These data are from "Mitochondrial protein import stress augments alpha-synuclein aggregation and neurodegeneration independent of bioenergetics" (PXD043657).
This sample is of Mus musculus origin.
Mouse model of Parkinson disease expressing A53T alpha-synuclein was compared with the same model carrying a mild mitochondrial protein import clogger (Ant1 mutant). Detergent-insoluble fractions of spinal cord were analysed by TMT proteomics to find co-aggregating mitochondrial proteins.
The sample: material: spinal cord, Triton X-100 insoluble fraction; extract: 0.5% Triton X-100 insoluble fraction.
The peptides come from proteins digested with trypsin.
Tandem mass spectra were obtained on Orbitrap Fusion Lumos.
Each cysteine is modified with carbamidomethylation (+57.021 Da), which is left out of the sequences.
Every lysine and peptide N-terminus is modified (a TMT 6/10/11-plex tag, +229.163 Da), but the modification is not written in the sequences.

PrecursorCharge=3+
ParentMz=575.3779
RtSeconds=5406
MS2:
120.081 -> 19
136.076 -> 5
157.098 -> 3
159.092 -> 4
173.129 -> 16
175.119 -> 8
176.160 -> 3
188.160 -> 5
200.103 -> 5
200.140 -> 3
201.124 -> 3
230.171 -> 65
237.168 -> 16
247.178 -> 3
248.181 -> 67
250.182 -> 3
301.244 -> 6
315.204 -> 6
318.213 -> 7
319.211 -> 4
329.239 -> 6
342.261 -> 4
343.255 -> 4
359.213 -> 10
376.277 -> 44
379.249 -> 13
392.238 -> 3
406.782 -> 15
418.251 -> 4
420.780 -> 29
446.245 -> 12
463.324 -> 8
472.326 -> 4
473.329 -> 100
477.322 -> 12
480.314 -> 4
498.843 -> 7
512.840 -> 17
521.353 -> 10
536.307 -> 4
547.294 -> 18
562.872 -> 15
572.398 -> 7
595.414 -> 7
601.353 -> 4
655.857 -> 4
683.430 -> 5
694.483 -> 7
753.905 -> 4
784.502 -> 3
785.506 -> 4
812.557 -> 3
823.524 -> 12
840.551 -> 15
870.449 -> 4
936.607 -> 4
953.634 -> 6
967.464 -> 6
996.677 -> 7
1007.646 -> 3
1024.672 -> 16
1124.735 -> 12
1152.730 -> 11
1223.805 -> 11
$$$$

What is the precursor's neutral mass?
Taking the proton mass 1.00728 off the m/z and then multiplying by 3 gives 1723.112 Da.

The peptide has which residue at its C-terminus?
K, lysine.

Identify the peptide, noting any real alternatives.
{"LRLVEIAQVPK": 0.99}

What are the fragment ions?
* 200.103 = int(AQ)
* 230.171 = whole tag
* 237.168 = y2^2
* 250.182 = b2^2
* 343.255 = b1
* 376.277 = y1
* 420.780 = b5^2
* 473.329 = y2
* 477.322 = b6^2
* 512.840 = b7^2
* 572.398 = y3
* 595.414 = b3-NH3
* 683.430 = y4-NH3
* 694.483 = b4-NH3
* 812.557 = a5
* 823.524 = b5-NH3
* 840.551 = b5
* 936.607 = b6-NH3
* 953.634 = b6
* 996.677 = a7
* 1007.646 = b7-NH3
* 1024.672 = b7
* 1124.735 = a8
* 1152.730 = b8